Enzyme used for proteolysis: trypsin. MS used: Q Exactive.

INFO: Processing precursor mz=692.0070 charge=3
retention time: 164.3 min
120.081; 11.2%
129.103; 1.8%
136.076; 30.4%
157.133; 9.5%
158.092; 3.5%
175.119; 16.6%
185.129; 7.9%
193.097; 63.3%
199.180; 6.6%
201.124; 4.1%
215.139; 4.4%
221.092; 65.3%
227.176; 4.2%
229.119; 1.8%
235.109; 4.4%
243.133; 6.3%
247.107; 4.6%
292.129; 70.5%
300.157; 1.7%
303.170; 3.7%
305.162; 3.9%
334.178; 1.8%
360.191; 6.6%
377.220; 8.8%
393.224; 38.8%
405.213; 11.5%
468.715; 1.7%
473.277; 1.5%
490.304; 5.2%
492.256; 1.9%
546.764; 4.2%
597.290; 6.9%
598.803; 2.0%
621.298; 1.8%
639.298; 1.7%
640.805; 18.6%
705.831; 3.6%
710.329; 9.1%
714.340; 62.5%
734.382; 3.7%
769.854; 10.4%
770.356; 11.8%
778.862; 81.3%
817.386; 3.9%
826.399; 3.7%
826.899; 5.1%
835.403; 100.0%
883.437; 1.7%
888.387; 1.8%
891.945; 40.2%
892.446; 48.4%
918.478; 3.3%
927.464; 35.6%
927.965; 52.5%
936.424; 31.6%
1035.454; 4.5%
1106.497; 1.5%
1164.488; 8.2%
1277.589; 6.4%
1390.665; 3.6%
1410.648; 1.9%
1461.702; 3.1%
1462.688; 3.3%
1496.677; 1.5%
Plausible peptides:
1. GYALLEFSTRPEAMDAFR | near certain
Mods: none; Molecular formula: C93H140N24O28S; Calculated monoisotopic mass: 2072.9990 Da; Precursor mass error: +0.1 ppm; Explained intensity: 92%; Backbone bonds with an ion: 13 of 17; Measured neutral mass: 2072.999 Da; Residues the ladder does not order: G1-Y2, P11-E12, M14-D15, A16-F17
Annotated peaks: 120.081 immonium F, 136.076 immonium Y, 157.133 int(AL-CO), 158.092 y1-NH3, 175.119 y1, 185.129 int(AL), 193.097 a2, 199.180 int(LL-CO), 215.139 int(LE-CO), 221.092 b2, 227.176 int(LL), 235.109 int(YA), 243.133 int(LE), 292.129 b3, 305.162 y2-NH3, 377.220 a4, 393.224 y3, 405.213 b4, 468.715 y8^2, 492.256 int(FSTR), 546.764 y9^2, 597.290 y10^2, 639.298 y5, 640.805 y11^2, 705.831 y12-NH3^2, 710.329 y6, 714.340 y12^2, 769.854 y13-H2O^2, 770.356 y13-H2O^2 13C, 778.862 y13^2, 826.399 y14-H2O^2, 826.899 y14-H2O^2 13C, 835.403 y14^2, 883.437 y15-NH3^2, 891.945 y15^2, 892.446 y15^2 13C, 927.464 y16^2, 927.965 y16^2 13C, 936.424 y8, 1410.648 y12-NH3